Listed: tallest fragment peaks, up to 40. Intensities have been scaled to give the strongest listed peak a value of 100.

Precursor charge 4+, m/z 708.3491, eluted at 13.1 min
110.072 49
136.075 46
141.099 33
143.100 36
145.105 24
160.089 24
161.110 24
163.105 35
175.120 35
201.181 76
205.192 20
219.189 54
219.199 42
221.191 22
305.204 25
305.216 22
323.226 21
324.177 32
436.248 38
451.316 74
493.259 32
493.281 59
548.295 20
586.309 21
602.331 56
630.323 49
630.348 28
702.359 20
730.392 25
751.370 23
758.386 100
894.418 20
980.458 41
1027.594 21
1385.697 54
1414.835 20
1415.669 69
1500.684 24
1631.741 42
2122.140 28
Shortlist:
* (+304.21)-MGHQIGN(+0.98)GVMN(+0.98)GGEDGESFK(+304.21)R (90%)
* (+304.21)-MGHQIGNGVMN(+0.98)GGEDGESFK(+304.21)R via the M+1 peak (5%)
Either deamidation, or the instrument picked a heavier isotope.
Elemental formula: C104[13C]14H188N34[15N]2O40S2
Monoisotopic mass: 2829.3635 Da
Mass error: +1.3 ppm
Backbone bonds with an ion: 10 of 20
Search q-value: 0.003
Order taken from the database: G6-N7, G8-V9, M10-N11, G12-D15, G16-K20
Annotated peaks for the leading candidate: 110.072 -> immonium H, 175.120 -> y(1), 436.248 -> b(1), 493.281 -> b(2), 602.331 -> a(3), 630.323 -> b(3), 730.392 -> a(4), 758.386 -> b(4), 894.418 -> y(14)++, 980.458 -> y(16)++, 1027.594 -> y(6), 1385.697 -> y(10), 1631.741 -> y(12)

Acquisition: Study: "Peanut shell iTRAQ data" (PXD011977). Species sampled: Arachis hypogaea. Sample details: run type: fraction series; material: shell; extract: high-pH reversed-phase peptide fraction; itraq channels: mixed treatment conditions. Protein digestion was performed with trypsin. Instrument of acquisition: TripleTOF 5600.